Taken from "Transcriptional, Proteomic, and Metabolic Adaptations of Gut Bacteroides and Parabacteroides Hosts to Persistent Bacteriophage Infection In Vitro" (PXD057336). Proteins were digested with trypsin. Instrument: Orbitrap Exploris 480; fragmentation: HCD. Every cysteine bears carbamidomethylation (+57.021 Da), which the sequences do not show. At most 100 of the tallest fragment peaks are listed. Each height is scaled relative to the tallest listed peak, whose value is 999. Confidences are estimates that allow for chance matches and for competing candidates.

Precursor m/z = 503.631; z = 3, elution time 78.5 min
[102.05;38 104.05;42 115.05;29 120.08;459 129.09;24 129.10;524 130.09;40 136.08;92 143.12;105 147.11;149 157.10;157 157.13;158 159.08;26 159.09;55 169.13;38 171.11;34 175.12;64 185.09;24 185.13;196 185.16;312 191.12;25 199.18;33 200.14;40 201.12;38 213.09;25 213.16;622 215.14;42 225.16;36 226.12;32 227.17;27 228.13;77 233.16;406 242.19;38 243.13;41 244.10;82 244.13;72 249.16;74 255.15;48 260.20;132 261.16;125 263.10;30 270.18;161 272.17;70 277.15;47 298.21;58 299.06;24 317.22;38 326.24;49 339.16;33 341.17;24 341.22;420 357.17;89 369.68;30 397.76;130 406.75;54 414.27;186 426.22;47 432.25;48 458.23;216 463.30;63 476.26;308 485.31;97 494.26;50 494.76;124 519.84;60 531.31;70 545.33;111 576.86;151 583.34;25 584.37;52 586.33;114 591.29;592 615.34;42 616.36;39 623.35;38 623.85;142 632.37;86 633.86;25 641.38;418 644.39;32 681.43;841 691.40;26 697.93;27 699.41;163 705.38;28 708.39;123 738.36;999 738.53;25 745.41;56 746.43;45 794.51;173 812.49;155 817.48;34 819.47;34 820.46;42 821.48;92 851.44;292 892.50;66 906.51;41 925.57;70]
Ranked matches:
1. GGIENLLLLKPGER (fairly confident, 90%)
PTMs: none; Formula: C67H117N19O20; Calculated monoisotopic mass: 1507.8722 Da; Explained intensity: 15%; Cleavages seen: 10 of 13; Measured neutral mass: 1507.871 Da; Order taken from the database: P11-E13
Explained peaks:
| m/z | ion |
|---|---|
| 102.05 | imm. E |
| 115.05 | b2 |
| 175.12 | y1 |
| 200.14 | a3 |
| 228.13 | b3 |
| 339.16 | b4-H2O |
| 357.17 | b4 |
| 406.75 | y7²⁺ |
| 458.23 | y4 |
| 519.84 | y9²⁺ |
| 576.86 | y10²⁺ |
| 586.33 | y5 |
| 632.37 | y11-H2O²⁺ |
| 641.38 | y11²⁺ |
| 697.93 | y12²⁺ |
| 699.41 | y6 |
| 812.49 | y7 |
| 925.57 | y8 |
Probably mixed in: LVIPVAPGLK [z=2] - y1 147.11, b2 213.16, y2 260.20, y3 317.22, b3 326.24, y4 414.27, y5 485.31, y7 681.43, y8 794.51